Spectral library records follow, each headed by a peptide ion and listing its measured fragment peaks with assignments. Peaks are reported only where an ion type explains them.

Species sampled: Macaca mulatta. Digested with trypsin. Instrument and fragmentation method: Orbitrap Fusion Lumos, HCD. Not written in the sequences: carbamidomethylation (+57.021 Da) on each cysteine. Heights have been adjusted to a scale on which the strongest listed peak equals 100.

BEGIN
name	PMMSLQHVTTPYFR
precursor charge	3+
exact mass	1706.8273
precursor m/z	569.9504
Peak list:
175.1191 (9) <y1>
201.1067 (36) <a2>
229.1006 (25) <b2>
360.1418 (9) <b3>
413.1908 (24) <b7++>
566.2875 (11) <y9-NH3++>
582.3060 (21) <y4>
683.3557 (20) <y5>
688.3163 (15) <b6>
740.3767 (36) <y12++>
784.3996 (100) <y6>
805.8976 (21) <y13++>
825.3737 (10) <b7>
883.4692 (47) <y7>
1020.5283 (34) <y8>
END
Reliability: 99%

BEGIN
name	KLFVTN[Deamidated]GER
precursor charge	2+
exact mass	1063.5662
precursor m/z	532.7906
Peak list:
175.1182 (8) <y1>
224.1750 (5) <b2-H2O>
225.1590 (5) <b2-NH3>
242.1859 (12) <b2>
361.1832 (28) <y3>
371.2439 (4) <b3-H2O>
372.2283 (3) <b3-NH3>
389.2533 (5) <b3>
460.3289 (4) <a4>
476.2095 (12) <y4>
488.3218 (4) <b4>
524.2779 (10) <parent-NH3++>
577.2584 (32) <y5>
676.3273 (29) <y6>
823.3951 (100) <y7>
936.4794 (43) <y8>
END
Reliability: 99%

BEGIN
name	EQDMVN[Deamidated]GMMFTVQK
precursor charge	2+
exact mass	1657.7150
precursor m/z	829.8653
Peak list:
240.0983 (35) <b2-H2O>
258.1101 (8) <b2>
258.1437 (12) <y2-NH3>
275.1727 (14) <y2>
355.1257 (91) <b3-H2O>
373.1360 (21) <b3>
374.2394 (9) <y3>
475.2886 (16) <y4>
486.1643 (12) <b4-H2O>
622.3560 (16) <y5>
753.3927 (11) <y6>
941.4574 (17) <y8>
1056.4861 (100) <y9>
1137.5443 (8) <y10-H2O>
1155.5554 (39) <y10>
1286.6085 (13) <y11>
1401.6189 (13) <y12>
END
Reliability: 99%